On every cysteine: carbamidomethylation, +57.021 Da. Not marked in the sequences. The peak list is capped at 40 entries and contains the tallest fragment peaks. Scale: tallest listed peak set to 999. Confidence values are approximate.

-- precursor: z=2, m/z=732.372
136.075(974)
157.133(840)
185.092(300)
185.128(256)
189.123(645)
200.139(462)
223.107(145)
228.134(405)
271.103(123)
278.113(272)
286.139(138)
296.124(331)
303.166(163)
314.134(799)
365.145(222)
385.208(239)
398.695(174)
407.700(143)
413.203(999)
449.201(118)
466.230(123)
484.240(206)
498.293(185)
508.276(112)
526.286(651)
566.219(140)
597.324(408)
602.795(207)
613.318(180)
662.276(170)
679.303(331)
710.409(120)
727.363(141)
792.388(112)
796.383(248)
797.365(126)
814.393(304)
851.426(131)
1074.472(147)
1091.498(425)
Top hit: AIPSEVLSNSYNLG, good
Molecular formula: C64H102N16O23 | Theoretical neutral mass: 1462.7304 Da | From protein: Soybean glycinin A3-B4 subunit (Q39858) | Protein positions: 208-221 | Termini: one end was not made by the enzyme
Peak labels: internal-PSEV (413.20); Y immonium (136.08); a2 (157.13); internal-PSE (314.13); internal-PSEVL (526.29); y2 (189.12); b6 (597.32); internal-PSE-H2O (296.12); b2 (185.13); internal-NSY (365.15); internal-PSEVLS (613.32); y3 (303.17); y3-NH3 (286.14); y4 (466.23); b7 (710.41); y4-NH3 (449.20)

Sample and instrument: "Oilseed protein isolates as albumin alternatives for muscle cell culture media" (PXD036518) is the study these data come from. Experimental condition: organism: Glycine max; material: soybean protein isolate; extract: alkaline extraction, acid precipitation, soluble at pH 7.2, ultrafiltration 3 kDa. Cleavage enzyme: trypsin. Setup: Orbitrap Exploris 480, HCD.